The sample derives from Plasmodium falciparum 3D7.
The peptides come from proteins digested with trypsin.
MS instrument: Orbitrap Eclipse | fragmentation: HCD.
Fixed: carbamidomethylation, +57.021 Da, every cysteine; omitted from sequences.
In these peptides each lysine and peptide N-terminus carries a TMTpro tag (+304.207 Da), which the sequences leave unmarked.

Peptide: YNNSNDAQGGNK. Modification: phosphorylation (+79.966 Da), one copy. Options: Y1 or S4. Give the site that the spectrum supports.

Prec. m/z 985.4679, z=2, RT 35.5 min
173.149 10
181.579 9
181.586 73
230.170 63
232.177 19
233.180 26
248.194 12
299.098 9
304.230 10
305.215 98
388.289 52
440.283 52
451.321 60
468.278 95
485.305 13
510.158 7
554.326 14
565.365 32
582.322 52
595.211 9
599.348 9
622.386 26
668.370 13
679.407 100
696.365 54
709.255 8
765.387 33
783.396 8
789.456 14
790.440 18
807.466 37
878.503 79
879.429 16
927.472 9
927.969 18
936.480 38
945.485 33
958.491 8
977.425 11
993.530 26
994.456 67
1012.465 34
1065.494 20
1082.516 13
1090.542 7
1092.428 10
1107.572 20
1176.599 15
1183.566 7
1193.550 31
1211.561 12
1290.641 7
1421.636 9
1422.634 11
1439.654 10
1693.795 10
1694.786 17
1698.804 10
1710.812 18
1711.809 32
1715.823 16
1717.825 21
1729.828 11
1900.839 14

The ion evidence from b1 at 468.278, b2 at 582.322 and b3 at 696.365 matches a modified S4 and not a modification on Y1. With the modification at S4, the peptide reads YNNS[+79.9663]NDAQGGNK.

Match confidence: 99%
Assignments: 679.407 y4 | 305.215 whole tag | 468.278 b1 | 878.503 y6 | 994.456 b6-H3PO4 | 451.321 y1 | 696.365 b3 | 440.283 a1 | 582.322 b2 | 936.480 prec-H3PO4 2+ | 807.466 y5 | 765.387 b4-H3PO4 | 565.365 y2 | 1193.550 b8-H3PO4 | 993.530 y7 | 622.386 y3 | 1107.572 y8 | 1065.494 b7-H3PO4 | 790.440 y5-NH3 | 879.429 b5-H3PO4 | 1176.599 y9-H3PO4 | 554.326 a2 | 668.370 a3 | 1422.634 b11-H3PO4 M+1 | 1092.428 b6 | 1421.636 b11-H3PO4 | 1290.641 y10-H3PO4 | 1090.542 y8-NH3